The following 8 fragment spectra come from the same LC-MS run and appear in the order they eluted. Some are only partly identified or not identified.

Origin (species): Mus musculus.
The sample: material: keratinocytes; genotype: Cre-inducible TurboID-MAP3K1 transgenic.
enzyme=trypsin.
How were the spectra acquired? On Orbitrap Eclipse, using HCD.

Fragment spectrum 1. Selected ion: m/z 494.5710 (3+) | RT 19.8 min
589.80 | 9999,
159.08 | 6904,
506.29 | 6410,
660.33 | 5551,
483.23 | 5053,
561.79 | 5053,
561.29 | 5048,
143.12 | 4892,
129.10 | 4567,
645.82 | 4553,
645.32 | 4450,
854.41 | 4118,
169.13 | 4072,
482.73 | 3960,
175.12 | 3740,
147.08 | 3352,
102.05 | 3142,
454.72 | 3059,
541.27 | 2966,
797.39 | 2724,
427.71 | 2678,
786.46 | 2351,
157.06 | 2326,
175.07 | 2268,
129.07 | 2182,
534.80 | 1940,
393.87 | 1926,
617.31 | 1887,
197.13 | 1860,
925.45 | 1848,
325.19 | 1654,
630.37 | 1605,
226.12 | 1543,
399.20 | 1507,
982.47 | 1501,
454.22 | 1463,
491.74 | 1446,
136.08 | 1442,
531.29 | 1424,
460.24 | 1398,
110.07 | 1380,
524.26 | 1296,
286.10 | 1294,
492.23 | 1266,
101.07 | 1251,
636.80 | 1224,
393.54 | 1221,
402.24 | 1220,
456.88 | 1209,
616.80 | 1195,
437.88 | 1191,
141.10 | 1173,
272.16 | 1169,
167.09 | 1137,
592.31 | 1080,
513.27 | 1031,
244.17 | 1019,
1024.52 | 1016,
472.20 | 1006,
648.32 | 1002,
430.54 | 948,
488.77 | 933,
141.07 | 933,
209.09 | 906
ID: SSEPVQH(+57.02)EENIR
Probability: 0.75
Precursor neutral mass: 1480.691 Da
Marked peaks: 589.80 is y9^2+; 660.33 is y5; 483.23 is y7-NH3^2+; 645.82 is y10-H2O^2+ isotope; 645.32 is y10-H2O^2+; 854.41 is y6; 169.13 is internal-PV-CO; 482.73 is y7-H2O^2+; 175.12 is y1; 147.08 is a2; 102.05 is immonium E; 541.27 is y8^2+; 427.71 is y6^2+; 157.06 is b2-H2O; 175.07 is b2; 197.13 is internal-PV; 325.19 is internal-PVQ; 982.47 is y7; 491.74 is y7^2+; 531.29 is y4; 110.07 is immonium H; 286.10 is b3-H2O; 101.07 is immonium Q; 393.54 is y9^3+; 402.24 is y3

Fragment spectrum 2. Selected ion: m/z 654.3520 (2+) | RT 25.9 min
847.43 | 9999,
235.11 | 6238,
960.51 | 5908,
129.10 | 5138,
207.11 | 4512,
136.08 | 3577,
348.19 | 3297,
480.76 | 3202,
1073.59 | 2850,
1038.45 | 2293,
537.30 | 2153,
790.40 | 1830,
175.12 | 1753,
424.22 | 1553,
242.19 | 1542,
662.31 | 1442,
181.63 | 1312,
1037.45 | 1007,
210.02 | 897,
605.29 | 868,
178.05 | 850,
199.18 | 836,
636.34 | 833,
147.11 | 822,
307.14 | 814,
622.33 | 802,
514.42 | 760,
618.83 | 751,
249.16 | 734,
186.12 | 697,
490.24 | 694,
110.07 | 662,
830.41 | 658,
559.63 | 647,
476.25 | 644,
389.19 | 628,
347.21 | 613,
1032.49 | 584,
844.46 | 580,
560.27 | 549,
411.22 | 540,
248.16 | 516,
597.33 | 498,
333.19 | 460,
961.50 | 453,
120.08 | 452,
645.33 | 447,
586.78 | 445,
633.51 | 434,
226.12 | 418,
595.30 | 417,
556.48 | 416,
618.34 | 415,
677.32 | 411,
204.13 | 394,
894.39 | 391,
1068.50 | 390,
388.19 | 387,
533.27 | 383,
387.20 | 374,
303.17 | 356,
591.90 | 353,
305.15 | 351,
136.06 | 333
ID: AYLLGKE(+57.02)EATR
Probability: 0.50
Lower-ranked matches: AYLLGKEE(+57.02)ATR, probability 0.20; AYLLGK(+57.02)EEATR, probability 0.05
Precursor neutral mass: 1306.689 Da
Marked peaks, taking the likeliest candidate: 847.43 is y7; 235.11 is b2; 960.51 is y8; 207.11 is a2; 136.08 is immonium Y; 348.19 is b3; 480.76 is y8^2+; 1073.59 is y9; 537.30 is y9^2+; 790.40 is y6; 175.12 is y1; 424.22 is y7^2+; 662.31 is y5; 618.83 is y10^2+; 186.12 is internal-GK; 830.41 is y7-NH3; 476.25 is y4; 347.21 is y3; 961.50 is b8

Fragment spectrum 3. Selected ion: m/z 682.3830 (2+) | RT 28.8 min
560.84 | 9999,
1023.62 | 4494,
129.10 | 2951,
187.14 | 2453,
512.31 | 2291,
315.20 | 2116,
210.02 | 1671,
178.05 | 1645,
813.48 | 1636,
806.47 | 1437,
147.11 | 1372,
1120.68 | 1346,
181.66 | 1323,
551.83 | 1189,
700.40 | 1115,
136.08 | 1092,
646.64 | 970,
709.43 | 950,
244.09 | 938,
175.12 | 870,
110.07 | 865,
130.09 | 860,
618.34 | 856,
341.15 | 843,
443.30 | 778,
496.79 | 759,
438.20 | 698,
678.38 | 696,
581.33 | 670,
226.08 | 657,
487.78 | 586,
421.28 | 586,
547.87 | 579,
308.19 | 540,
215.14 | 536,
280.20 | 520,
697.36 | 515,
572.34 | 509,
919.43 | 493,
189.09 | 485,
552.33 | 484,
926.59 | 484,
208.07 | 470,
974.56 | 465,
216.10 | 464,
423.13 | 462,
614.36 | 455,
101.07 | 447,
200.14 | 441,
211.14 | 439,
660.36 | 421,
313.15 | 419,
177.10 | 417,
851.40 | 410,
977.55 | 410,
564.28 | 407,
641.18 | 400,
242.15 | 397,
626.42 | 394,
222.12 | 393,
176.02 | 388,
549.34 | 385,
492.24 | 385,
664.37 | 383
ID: (+27.99)-TNPPLIQEKPAK
Probability: 0.85
Modifications: formylation on the N-terminus
Precursor mass error: +0.5 ppm
Precursor neutral mass: 1362.751 Da
Marked peaks: 560.84 is y10^2+; 1023.62 is y9; 129.10 is y1-H2O; 512.31 is y9^2+; 315.20 is y3; 813.48 is y7; 147.11 is y1; 1120.68 is y10; 551.83 is y10-H2O^2+; 700.40 is y6; 709.43 is internal-PLIQEK; 244.09 is b2; 130.09 is y1-NH3; 341.15 is b3; 443.30 is y4; 438.20 is b4; 678.38 is internal-PPLIQE; 581.33 is internal-PLIQE; 226.08 is b2-H2O; 421.28 is internal-PPLI; 308.19 is internal-PPL; 572.34 is y5; 552.33 is y10-NH3^2+; 216.10 is a2; 101.07 is immonium Q; 200.14 is y2-H2O; 211.14 is internal-PL; 313.15 is a3; 242.15 is internal-IQ; 549.34 is internal-PPLIQ; 664.37 is b6

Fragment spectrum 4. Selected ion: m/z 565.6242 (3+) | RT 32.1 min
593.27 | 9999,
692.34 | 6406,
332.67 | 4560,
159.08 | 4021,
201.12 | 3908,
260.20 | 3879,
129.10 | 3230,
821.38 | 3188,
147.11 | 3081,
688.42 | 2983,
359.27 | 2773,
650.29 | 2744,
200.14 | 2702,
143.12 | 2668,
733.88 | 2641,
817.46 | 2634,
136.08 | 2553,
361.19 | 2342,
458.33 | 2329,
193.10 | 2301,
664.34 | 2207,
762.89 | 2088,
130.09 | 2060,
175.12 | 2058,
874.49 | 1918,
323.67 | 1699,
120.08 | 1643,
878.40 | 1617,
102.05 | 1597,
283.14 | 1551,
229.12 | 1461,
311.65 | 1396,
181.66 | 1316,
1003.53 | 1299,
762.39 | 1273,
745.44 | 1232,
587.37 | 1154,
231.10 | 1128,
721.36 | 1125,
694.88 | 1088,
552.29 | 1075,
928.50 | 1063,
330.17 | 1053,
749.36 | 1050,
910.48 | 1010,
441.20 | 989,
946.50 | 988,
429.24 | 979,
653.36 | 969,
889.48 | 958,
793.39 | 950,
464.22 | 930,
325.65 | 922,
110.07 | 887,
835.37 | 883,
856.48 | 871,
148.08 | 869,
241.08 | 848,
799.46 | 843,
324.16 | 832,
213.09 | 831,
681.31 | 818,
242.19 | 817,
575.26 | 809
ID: SGRYE(+57.02)VEETEVVIK
Probability: 0.25
Lower-ranked matches: SGRYEVE(+57.02)ETEVVIK, probability 0.25; SGRYEVEE(+57.02)TEVVIK, probability 0.20
Precursor neutral mass: 1693.851 Da
Marked peaks, taking the likeliest candidate: 260.20 is y2; 129.10 is y1-H2O; 147.11 is y1; 688.42 is y6; 359.27 is y3; 650.29 is b5; 817.46 is y7; 136.08 is immonium Y; 458.33 is y4; 130.09 is y1-NH3; 878.40 is b7; 102.05 is immonium E; 587.37 is y5; 721.36 is a6; 928.50 is y8-H2O; 330.17 is internal-TEV; 749.36 is b6; 946.50 is y8; 429.24 is internal-TEVV; 464.22 is b4; 325.65 is b5^2+; 799.46 is y7-H2O; 242.19 is y2-H2O

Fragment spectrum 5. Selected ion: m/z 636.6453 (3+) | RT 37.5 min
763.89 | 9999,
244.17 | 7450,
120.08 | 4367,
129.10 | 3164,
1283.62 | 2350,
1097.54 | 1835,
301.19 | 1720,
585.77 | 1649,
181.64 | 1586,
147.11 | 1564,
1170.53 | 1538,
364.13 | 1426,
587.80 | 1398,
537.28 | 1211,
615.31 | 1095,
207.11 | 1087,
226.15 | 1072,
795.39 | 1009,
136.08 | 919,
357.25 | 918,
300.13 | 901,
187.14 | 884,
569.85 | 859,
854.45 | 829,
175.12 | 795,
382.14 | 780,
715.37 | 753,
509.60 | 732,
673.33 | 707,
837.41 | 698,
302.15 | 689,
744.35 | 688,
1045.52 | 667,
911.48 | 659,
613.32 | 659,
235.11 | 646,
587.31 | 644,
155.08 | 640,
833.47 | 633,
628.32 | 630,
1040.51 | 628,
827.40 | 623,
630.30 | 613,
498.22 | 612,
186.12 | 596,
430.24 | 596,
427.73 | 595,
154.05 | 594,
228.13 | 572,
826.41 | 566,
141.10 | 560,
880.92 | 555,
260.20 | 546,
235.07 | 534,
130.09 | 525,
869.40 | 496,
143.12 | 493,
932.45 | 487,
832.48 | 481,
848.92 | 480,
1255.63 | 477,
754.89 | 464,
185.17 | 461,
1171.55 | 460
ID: FSM(+15.99)PGFKGEGPE(+57.02)VDIPK
Probability: 0.35
Lower-ranked matches: FSM(+15.99)PGFKGEGPEVD(+57.02)IPK, probability 0.35
Precursor neutral mass: 1906.914 Da
Marked peaks, taking the likeliest candidate: 763.89 is y14^2+; 244.17 is y2; 120.08 is immonium F; 129.10 is y1-H2O; 1097.54 is y10; 147.11 is y1; 364.13 is b3-H2O; 615.31 is precursor-CH4SO^3+; 207.11 is a2; 226.15 is y2-H2O; 357.25 is y3; 854.45 is y7; 382.14 is b3; 715.37 is y13^2+; 509.60 is y14^3+; 837.41 is y15^2+; 302.15 is internal-PGF; 911.48 is y8; 613.32 is y11^2+; 235.11 is b2; 155.08 is internal-PG; 1040.51 is y9; 186.12 is internal-KG; 430.24 is internal-PGFK; 427.73 is y7^2+; 880.92 is y16^2+; 235.07 is internal-SM(+15.99); 130.09 is y1-NH3; 848.92 is y16-CH4SO^2+; 754.89 is y14-H2O^2+

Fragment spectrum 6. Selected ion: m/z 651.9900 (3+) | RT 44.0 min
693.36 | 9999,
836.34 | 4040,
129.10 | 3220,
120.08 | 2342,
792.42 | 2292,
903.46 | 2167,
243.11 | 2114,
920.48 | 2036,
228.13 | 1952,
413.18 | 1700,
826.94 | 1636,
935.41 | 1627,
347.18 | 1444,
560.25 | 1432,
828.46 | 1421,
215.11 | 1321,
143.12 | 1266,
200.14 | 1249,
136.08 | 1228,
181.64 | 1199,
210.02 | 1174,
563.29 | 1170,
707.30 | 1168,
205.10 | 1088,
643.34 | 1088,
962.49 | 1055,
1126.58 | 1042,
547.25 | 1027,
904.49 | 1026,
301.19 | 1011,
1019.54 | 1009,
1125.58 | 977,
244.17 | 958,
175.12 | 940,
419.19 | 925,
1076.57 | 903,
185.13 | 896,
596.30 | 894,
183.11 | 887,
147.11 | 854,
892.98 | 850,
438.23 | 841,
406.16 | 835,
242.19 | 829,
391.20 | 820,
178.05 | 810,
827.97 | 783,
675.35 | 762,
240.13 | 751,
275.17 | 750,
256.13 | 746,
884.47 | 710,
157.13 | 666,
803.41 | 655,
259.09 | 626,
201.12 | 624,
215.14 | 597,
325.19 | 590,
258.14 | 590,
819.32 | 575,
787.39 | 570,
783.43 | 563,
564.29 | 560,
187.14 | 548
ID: (+57.02)-NASTFEEVVQVPSAYQK
Probability: 0.70
Precursor neutral mass: 1952.948 Da
Marked peaks: 693.36 is y6; 836.34 is b7; 129.10 is y1-H2O; 120.08 is immonium F; 792.42 is y7; 903.46 is y8-NH3; 243.11 is b2; 920.48 is y8; 228.13 is internal-VQ; 413.18 is b4-H2O; 935.41 is b8; 347.18 is y6^2+; 560.25 is b5-H2O; 215.11 is a2; 200.14 is internal-VQ-CO; 136.08 is immonium Y; 707.30 is b6; 547.25 is internal-PSAYQ; 1019.54 is y9; 419.19 is internal-PSAY; 596.30 is y5; 147.11 is y1; 438.23 is y3; 406.16 is internal-FEE; 675.35 is y6-H2O; 275.17 is y2; 256.13 is internal-PSA; 259.09 is internal-EE; 258.14 is y2-NH3

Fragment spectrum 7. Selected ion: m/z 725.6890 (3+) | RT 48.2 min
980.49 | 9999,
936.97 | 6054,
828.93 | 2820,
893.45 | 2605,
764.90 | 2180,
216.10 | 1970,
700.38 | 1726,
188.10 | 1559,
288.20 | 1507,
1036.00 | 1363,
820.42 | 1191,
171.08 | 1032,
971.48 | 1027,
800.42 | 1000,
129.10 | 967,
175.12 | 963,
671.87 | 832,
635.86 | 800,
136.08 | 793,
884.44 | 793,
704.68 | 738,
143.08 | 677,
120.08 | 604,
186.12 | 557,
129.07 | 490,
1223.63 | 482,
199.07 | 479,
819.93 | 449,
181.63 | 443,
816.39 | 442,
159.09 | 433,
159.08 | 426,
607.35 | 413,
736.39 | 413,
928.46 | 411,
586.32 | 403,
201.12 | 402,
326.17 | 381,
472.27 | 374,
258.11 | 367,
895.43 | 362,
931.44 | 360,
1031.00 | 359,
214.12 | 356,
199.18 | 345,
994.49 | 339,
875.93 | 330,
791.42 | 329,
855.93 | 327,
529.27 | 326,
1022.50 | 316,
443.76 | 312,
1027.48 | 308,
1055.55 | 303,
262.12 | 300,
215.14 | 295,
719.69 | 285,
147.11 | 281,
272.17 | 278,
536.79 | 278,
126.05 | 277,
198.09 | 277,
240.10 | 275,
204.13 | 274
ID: NTSSEQEEVVE(+57.02)ALREEIR
Probability: 0.30
Lower-ranked matches: NTSSEQEEVVEALRE(+57.02)EIR, probability 0.20; NTSSEQEEVVEALREE(+57.02)IR, probability 0.20
Precursor neutral mass: 2174.045 Da
Marked peaks, taking the likeliest candidate: 980.49 is y16^2+; 936.97 is y15^2+; 828.93 is y13^2+; 893.45 is y14^2+; 764.90 is y12^2+; 216.10 is b2; 700.38 is y11^2+; 188.10 is a2; 288.20 is y2; 820.42 is y13-NH3^2+; 971.48 is y16-H2O^2+; 175.12 is y1; 635.86 is y10^2+; 884.44 is y14-H2O^2+; 199.07 is b2-NH3; 819.93 is y13-H2O^2+; 928.46 is y15-NH3^2+; 586.32 is y9^2+; 258.11 is internal-EQ; 1031.00 is y17^2+; 1022.50 is y17-NH3^2+; 443.76 is y7^2+; 1055.55 is y8-NH3; 719.69 is precursor-H2O^3+; 536.79 is y8^2+; 198.09 is b2-H2O; 240.10 is internal-EQ-H2O

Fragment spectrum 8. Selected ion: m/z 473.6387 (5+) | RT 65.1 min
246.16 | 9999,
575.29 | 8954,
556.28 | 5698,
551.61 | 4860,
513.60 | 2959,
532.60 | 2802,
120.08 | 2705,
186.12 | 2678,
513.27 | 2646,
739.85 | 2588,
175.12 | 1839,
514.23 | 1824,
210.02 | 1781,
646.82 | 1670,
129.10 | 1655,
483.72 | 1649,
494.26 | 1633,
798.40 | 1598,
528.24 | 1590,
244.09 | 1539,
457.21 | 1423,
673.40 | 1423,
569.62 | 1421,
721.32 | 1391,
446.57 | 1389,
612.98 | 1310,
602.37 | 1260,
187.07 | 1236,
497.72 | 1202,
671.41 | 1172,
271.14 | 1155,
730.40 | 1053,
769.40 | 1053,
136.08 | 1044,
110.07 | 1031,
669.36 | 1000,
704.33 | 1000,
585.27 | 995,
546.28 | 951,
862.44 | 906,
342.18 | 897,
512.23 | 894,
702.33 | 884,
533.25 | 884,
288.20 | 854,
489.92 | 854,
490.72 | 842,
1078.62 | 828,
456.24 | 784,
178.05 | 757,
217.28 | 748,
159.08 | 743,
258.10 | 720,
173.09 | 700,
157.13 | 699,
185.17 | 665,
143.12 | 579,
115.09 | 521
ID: NVQDAIADAEQRGEH(+57.02)ALKDAR
Probability: 0.30
Lower-ranked matches: NVQDAIADAEQRGE(+57.02)HALKDAR, probability 0.20; (+57.02)-NVQDAIADAEQRGEHALKDAR, probability 0.15; NVQDAIADAE(+57.02)QRGEHALKDAR, probability 0.05
Precursor neutral mass: 2363.157 Da
Marked peaks, taking the likeliest candidate: 246.16 is y2; 575.29 is y15^3+; 551.61 is y14^3+; 513.60 is y13^3+ isotope; 186.12 is a2; 513.27 is y13^3+; 175.12 is y1; 528.24 is b5; 244.09 is internal-QD; 457.21 is b4; 673.40 is y6; 446.57 is y11^3+; 612.98 is y16^3+; 602.37 is y5; 187.07 is internal-DA; 769.40 is y13^2+; 110.07 is immonium H; 669.36 is y11^2+; 862.44 is y15^2+; 342.18 is b3; 159.08 is internal-DA-CO